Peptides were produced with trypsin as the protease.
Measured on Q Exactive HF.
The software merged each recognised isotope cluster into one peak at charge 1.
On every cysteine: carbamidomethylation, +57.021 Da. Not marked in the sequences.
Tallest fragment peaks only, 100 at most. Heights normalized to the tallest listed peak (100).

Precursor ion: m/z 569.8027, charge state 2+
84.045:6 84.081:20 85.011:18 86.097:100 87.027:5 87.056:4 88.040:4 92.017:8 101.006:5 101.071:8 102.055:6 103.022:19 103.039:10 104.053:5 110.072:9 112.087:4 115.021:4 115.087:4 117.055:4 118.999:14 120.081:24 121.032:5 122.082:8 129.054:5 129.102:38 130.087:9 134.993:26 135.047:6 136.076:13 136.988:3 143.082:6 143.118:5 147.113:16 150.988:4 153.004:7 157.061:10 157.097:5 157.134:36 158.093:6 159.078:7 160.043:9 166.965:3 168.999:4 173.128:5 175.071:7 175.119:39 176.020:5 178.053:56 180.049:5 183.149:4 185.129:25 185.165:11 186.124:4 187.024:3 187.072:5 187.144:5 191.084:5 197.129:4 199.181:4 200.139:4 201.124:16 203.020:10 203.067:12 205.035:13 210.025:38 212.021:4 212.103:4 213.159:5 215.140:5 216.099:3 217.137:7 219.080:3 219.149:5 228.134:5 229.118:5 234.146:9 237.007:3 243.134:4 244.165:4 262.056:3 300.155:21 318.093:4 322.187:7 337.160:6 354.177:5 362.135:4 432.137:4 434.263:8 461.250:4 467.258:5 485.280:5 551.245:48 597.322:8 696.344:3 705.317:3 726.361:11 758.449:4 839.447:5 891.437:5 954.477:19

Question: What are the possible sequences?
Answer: LADIEYSISK, probability 0.99

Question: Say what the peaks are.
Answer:
y(1)	147.113
y(2)	234.146
y(4)	434.263
y(5)	597.322
y(6)	726.361
y(7)	839.447
y(8)	954.477
b(2)	185.129
b(3)	300.155
y(1)-H2O	129.102
y(1)-NH3	130.087
a(2)	157.134
imm E-H2O	84.045
imm K-NH3	84.081
imm L/I	86.097
imm D	88.040
imm E	102.055
imm Y	136.076

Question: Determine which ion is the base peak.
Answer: The peak at m/z 86.097 is the ion imm L/I, which here means the immonium ion of leucine or isoleucine.

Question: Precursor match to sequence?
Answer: -0.8 ppm, based on a calculated m/z of 569.8032.

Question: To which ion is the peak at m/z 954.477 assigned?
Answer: m/z 954.477 = y(8); the last 8 residues (DIEYSISK), charge 1+.

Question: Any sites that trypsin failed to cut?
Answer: The peptide contains none.